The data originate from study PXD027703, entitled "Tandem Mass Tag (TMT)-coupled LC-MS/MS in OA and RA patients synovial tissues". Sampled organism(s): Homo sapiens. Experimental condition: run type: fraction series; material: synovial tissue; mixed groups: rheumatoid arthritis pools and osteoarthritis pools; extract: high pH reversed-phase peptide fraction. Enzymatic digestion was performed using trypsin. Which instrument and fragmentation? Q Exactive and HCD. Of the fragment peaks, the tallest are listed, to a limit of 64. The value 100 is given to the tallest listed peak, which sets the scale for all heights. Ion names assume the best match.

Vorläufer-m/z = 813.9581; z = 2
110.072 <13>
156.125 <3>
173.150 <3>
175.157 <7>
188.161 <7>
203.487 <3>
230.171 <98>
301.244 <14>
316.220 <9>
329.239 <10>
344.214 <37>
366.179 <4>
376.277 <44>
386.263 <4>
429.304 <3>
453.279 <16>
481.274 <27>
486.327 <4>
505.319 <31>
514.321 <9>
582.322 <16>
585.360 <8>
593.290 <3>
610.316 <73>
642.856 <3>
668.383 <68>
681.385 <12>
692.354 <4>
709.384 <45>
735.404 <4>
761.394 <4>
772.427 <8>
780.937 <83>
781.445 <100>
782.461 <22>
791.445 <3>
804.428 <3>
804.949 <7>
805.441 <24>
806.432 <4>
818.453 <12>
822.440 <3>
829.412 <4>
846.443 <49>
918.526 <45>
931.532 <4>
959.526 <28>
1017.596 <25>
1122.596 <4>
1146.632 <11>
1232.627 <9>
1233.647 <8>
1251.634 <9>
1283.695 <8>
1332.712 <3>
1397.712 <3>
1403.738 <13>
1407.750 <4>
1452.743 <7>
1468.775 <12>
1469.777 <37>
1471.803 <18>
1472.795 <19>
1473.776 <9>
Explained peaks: [(230.17, "whole tag"), (610.32, "b3"), (668.38, "y3"), (846.44, "b5"), (918.53, "y5"), (709.38, "b4"), (376.28, "y1"), (344.21, "b1"), (505.32, "y2"), (959.53, "b6"), (481.27, "b2"), (1017.60, "y6"), (805.44, "precursor-NH3^2+"), (582.32, "a3"), (453.28, "a2"), (110.07, "immonium H"), (681.39, "a4"), (818.45, "a5"), (1146.63, "y7"), (316.22, "a1"), (1251.63, "b8"), (1283.70, "y8"), (804.95, "precursor-H2O^2+"), (1122.60, "b7"), (931.53, "a6"), (829.41, "b5-NH3"), (366.18, "internal HEV"), (692.35, "b4-NH3"), (593.29, "b3-NH3")]
Matches:
1) (+229.16)-NHEVHIYEK(+229.16) (confidence 99%)
Elemental formula: C68[13C]8H117N17[15N]2O20 | Backbone bonds with an ion: 8 of 8 | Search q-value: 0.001 | Taxon: Homo sapiens | Observed mass: 1625.902 Da | Cleavage: one end was not made by the enzyme | Stretches of unproven order: none